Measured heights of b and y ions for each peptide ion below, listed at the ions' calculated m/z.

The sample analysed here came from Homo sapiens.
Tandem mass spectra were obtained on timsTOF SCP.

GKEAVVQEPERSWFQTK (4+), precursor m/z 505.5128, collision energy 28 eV
<peaks>
m/z=248.160; height=300; annotation=y(2)
m/z=386.203; height=728; annotation=b(4)
m/z=469.751; height=49; annotation=b(9)^2+
m/z=476.754; height=493; annotation=y(7)^2+
m/z=485.272; height=999; annotation=b(5)
m/z=523.287; height=395; annotation=y(4)
m/z=541.275; height=284; annotation=y(8)^2+
m/z=584.340; height=267; annotation=b(6)
m/z=589.801; height=535; annotation=y(9)^2+
m/z=654.323; height=498; annotation=y(10)^2+
m/z=709.367; height=41; annotation=y(5)
m/z=712.399; height=284; annotation=b(7)
m/z=718.352; height=374; annotation=y(11)^2+
m/z=748.878; height=292; annotation=b(13)^2+
m/z=841.441; height=243; annotation=b(8)
m/z=1178.595; height=152; annotation=y(9)
m/z=1307.638; height=164; annotation=y(10)
</peaks>

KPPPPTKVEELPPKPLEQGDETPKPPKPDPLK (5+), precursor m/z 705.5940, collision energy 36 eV
<peaks>
m/z=226.155; height=527; annotation=b(2)
m/z=323.208; height=464; annotation=b(3)
m/z=357.250; height=480; annotation=y(3)
m/z=420.261; height=999; annotation=b(4)
m/z=487.787; height=747; annotation=b(9)^2+
m/z=569.329; height=889; annotation=y(5)
m/z=705.903; height=661; annotation=b(13)^2+
m/z=794.477; height=385; annotation=y(7)
m/z=891.530; height=897; annotation=y(8)
m/z=993.531; height=401; annotation=y(18)^2+
</peaks>

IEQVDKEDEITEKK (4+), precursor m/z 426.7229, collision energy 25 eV
<peaks>
m/z=253.153; height=717; annotation=y(4)^2+
m/z=275.208; height=320; annotation=y(2)
m/z=309.695; height=999; annotation=y(5)^2+
m/z=371.193; height=378; annotation=b(3)
m/z=374.216; height=387; annotation=y(6)^2+
m/z=505.298; height=965; annotation=y(4)
m/z=560.298; height=645; annotation=y(9)^2+
m/z=600.293; height=354; annotation=b(10)^2+
m/z=617.812; height=440; annotation=y(10)^2+
m/z=618.382; height=387; annotation=y(5)
m/z=713.383; height=335; annotation=b(6)
m/z=715.338; height=488; annotation=b(12)^2+
m/z=747.425; height=378; annotation=y(6)
m/z=862.452; height=249; annotation=y(7)
m/z=957.452; height=105; annotation=b(8)
m/z=1234.616; height=153; annotation=y(10)
</peaks>

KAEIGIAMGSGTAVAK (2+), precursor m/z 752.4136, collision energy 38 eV
<peaks>
m/z=317.218; height=530; annotation=y(3)
m/z=329.182; height=840; annotation=b(3)
m/z=388.255; height=999; annotation=y(4)
m/z=442.266; height=884; annotation=b(4)
m/z=489.303; height=433; annotation=y(5)
m/z=499.287; height=973; annotation=b(5)
m/z=546.325; height=433; annotation=y(6)
m/z=612.372; height=707; annotation=b(6)
m/z=633.357; height=752; annotation=y(7)
m/z=683.409; height=398; annotation=b(7)
m/z=690.378; height=734; annotation=y(8)
m/z=814.449; height=265; annotation=b(8)
m/z=821.419; height=778; annotation=y(9)
m/z=892.456; height=672; annotation=y(10)
m/z=958.503; height=575; annotation=b(10)
m/z=1005.540; height=813; annotation=y(11)
m/z=1062.561; height=433; annotation=y(12)
m/z=1116.572; height=610; annotation=b(12)
m/z=1187.609; height=778; annotation=b(13)
m/z=1286.677; height=80; annotation=b(14)
m/z=1375.725; height=336; annotation=y(15)
</peaks>

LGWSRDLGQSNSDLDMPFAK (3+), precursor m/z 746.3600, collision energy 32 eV
<peaks>
m/z=444.224; height=53; annotation=b(4)
m/z=462.271; height=529; annotation=y(4)
m/z=507.262; height=711; annotation=b(9)^2+
m/z=512.244; height=59; annotation=y(9)^2+
m/z=600.325; height=500; annotation=b(5)
m/z=607.799; height=540; annotation=b(11)^2+
m/z=651.315; height=823; annotation=b(12)^2+
m/z=705.322; height=623; annotation=y(13)^2+
m/z=708.339; height=400; annotation=y(6)
m/z=715.352; height=53; annotation=b(6)
m/z=821.423; height=317; annotation=y(7)
m/z=822.884; height=470; annotation=b(15)^2+
m/z=885.458; height=370; annotation=b(8)
m/z=936.450; height=676; annotation=y(8)
m/z=940.944; height=417; annotation=y(17)^2+
m/z=1013.516; height=323; annotation=b(9)
m/z=1023.482; height=165; annotation=y(9)
m/z=1033.984; height=546; annotation=y(18)^2+
m/z=1062.494; height=999; annotation=y(19)^2+
m/z=1224.557; height=112; annotation=y(11)
</peaks>

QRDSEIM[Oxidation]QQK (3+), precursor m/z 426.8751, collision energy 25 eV
<peaks>
m/z=396.700; height=999; annotation=y(6)^2+
m/z=403.230; height=258; annotation=y(3)
m/z=487.226; height=424; annotation=b(4)
m/z=550.265; height=414; annotation=y(4)
m/z=575.780; height=351; annotation=y(9)^2+
m/z=616.269; height=395; annotation=b(5)
m/z=663.349; height=336; annotation=y(5)
m/z=729.353; height=327; annotation=b(6)
</peaks>